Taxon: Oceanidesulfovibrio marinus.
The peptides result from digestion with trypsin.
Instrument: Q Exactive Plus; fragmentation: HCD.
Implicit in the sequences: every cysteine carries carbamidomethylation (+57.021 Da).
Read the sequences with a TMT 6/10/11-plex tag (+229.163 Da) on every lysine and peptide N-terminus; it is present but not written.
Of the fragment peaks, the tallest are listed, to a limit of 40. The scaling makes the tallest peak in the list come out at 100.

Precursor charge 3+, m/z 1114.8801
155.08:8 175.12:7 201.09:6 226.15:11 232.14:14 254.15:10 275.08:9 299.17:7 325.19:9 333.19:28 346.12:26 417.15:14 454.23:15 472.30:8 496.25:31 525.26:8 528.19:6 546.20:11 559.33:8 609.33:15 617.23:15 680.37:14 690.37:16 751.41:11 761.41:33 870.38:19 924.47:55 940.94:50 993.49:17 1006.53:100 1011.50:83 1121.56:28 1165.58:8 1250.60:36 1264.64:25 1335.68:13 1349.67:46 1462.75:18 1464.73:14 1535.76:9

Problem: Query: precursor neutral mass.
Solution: 3341.618 Da, which is the difference m/z − 1.00728 multiplied by 3.

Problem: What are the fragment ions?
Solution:
y1: 175.12
y2: 232.14
y3: 333.19
y4: 496.25
y5: 609.33
y6: 680.37
y7: 751.41
y10: 1006.53
y11: 1121.56
y12: 1250.60
y13: 1349.67
y14: 1462.75
b2: 472.30
b3: 559.33
b4: 690.37
b5: 761.41
b6: 924.47
b7: 1011.50
b9: 1165.58
b10: 1264.64
b11: 1335.68
b12: 1464.73
b13: 1535.76
b7-H2O: 993.49
internal PG: 155.08
internal AE: 201.09
internal PGV: 254.15
internal CN: 275.08
internal NAI: 299.17
internal PGVA: 325.19
internal ACN: 346.12
internal ACNA: 417.15
internal PGVAE: 454.23
internal PGVAEA: 525.26

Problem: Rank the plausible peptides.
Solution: ELSMAYSPGVAEACNAIVEDPSAAALYTGR (prob. 0.99)